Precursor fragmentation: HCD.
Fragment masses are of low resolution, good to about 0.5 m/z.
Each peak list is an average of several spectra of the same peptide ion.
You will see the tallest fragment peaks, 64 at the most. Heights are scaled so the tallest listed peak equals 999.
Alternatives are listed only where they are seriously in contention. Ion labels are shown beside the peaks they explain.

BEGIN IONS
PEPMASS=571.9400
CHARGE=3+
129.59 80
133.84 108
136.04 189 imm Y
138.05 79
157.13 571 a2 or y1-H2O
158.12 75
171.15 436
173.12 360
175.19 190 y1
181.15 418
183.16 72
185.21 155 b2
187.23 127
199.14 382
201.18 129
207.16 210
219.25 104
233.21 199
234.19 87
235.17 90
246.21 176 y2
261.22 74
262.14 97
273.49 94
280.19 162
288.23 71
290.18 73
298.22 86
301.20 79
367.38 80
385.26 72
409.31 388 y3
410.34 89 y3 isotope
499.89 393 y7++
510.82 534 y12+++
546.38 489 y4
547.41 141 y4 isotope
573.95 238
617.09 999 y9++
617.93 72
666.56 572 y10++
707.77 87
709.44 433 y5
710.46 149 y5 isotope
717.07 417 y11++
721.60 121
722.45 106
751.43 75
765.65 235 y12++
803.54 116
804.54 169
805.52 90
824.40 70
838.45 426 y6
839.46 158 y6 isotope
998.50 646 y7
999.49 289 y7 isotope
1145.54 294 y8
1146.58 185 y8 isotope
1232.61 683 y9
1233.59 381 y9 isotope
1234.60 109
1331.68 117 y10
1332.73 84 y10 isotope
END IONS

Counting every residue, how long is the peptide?
The peptide has 14 residues.

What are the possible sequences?
ALPTVSFC(cam)EYHYAR, probability 0.99

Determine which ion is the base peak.
That's y9++ at m/z 617.09, in other words the last 9 residues (SFCEYHYAR), charge 2+.

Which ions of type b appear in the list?
b2.

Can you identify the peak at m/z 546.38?
m/z 546.38 is due to y4, that is, the last 4 residues (HYAR), charge 1+.

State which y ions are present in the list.
y1, y2, y3, y4, y5, y6, y7, y8, y9, y10, y11 and y12.